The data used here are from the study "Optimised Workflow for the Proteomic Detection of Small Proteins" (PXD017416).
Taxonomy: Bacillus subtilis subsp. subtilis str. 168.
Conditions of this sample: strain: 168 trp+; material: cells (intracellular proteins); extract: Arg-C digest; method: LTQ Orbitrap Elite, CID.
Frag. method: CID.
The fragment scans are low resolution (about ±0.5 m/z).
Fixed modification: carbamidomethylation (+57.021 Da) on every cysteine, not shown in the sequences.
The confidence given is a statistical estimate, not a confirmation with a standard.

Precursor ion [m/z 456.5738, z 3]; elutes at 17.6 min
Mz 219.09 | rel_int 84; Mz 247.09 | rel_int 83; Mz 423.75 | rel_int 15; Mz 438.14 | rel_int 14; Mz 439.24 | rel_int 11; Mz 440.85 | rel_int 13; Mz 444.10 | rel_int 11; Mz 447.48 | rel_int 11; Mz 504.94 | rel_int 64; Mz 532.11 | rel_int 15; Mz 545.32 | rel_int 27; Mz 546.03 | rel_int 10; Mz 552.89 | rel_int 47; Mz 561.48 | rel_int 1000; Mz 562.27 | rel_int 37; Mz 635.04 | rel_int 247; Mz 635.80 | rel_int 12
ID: VFLKYGQNNER
Match confidence: very strong
Formula: C61H94N18O18
Calculated mass: 1366.6993 Da
Matched intensity: 87%
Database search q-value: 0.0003
Protein: Small ribosomal subunit protein uS8 (rpsH, P12879)
Location: 62-72
Measured neutral mass: 1366.700 Da
Residues whose order the peaks leave open: K4-R11
Marked peaks: a2 (219.09); b2 (247.09); y8^2 (504.94); y9^2 (561.48); y10^2 (635.04)